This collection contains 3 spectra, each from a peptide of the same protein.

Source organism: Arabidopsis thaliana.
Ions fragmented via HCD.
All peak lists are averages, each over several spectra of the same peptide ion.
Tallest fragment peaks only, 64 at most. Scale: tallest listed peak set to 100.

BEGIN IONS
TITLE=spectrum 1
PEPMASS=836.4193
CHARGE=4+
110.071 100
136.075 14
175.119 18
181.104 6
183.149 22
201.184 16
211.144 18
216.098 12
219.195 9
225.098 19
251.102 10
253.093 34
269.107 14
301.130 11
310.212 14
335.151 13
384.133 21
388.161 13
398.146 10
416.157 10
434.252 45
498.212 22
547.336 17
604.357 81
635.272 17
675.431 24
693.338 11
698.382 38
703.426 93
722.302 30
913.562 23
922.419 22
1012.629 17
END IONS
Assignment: [iTRAQ8plex]-ELGVPIVMHDYLTGGFTANTSLSHYC[Carbamidomethyl]R
ID confidence: confident, 99%
Could also be: none
Fragment assignments:
ion	m/z
H immonium	110.071
Y immonium	136.075
y(1)	175.119
int(PI-CO)	183.149
int(PI)	211.144
int(NT)	216.098
int(SH)	225.098
int(HD)	253.093
int(MH)	269.107
int(HY)	301.130
int(VPI)	310.212
y(2)	335.151
int(MHD)	384.133
int(SHY)	388.161
int(HDY)	416.157
b(1)	434.252
y(3)	498.212
b(2)	547.336
b(3)	604.357
y(4)	635.272
a(4)	675.431
int(PIVMHD)	693.338
b(10)^2+	698.382
b(4)	703.426
y(5)	722.302
b(6)	913.562
y(7)	922.419
b(7)	1012.629

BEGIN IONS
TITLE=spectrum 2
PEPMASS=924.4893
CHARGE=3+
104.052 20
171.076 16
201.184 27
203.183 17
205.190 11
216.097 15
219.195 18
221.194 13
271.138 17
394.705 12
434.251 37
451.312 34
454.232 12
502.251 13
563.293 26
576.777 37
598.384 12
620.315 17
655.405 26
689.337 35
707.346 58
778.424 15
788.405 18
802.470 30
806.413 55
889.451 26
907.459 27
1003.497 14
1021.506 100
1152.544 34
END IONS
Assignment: [iTRAQ8plex]-EEGSVTNMFTSIVGNVFGFK[iTRAQ8plex]
ID confidence: confident, 99%
Could also be: none
Fragment assignments:
ion	m/z
M immonium	104.052
int(TN)	216.097
int(VGN)	271.138
b(1)	434.251
y(1)	451.312
b(2)	563.293
y(2)	598.384
b(3)	620.315
y(3)	655.405
b(4)-H2O	689.337
b(4)	707.346
a(5)	778.424
b(5)-H2O	788.405
y(4)	802.470
b(5)	806.413
b(6)-H2O	889.451
b(6)	907.459
b(7)-H2O	1003.497
b(7)	1021.506
b(8)	1152.544

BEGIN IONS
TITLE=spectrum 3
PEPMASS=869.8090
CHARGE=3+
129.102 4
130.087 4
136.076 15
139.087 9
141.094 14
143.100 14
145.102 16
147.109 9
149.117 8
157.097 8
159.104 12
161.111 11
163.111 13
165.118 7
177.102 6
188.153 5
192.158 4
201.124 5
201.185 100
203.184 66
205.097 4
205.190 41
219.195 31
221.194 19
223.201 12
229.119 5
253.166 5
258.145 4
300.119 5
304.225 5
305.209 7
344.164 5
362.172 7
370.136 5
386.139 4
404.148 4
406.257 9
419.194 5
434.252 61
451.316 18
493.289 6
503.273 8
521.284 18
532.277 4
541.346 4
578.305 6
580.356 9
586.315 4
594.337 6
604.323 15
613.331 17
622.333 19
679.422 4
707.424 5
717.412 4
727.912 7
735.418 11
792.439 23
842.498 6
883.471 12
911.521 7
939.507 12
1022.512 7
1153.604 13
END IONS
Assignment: [iTRAQ8plex]-ESTLGFVDLLRDDYVEK[iTRAQ8plex]
ID confidence: confident, 99%
Could also be: none
Fragment assignments:
ion	m/z
Y immonium	136.076
tag ion	305.209
int(FVD)	362.172
a(1)	406.257
int(GFVD)	419.194
b(1)	434.252
y(1)	451.316
a(2)	493.289
b(2)-H2O	503.273
b(2)	521.284
y(2)	580.356
a(3)	594.337
b(3)-H2O	604.323
b(3)	622.333
y(3)	679.422
a(4)	707.424
b(4)-H2O	717.412
y(9)^2+	727.912
b(4)	735.418
b(5)	792.439
y(4)	842.498
b(13)^2+	883.471
a(6)	911.521
b(6)	939.507
b(8)	1153.604

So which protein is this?
Ribulose bisphosphate carboxylase large chain (rbcL, O03042).

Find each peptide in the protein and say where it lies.
EEGSVTNMFTSIVGNVFGFK (109-128), ELGVPIVMHDYLTGGFTANTSLSHYCR (259-285), ESTLGFVDLLRDDYVEK (340-356).

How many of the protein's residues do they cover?
64/479 residues (13%).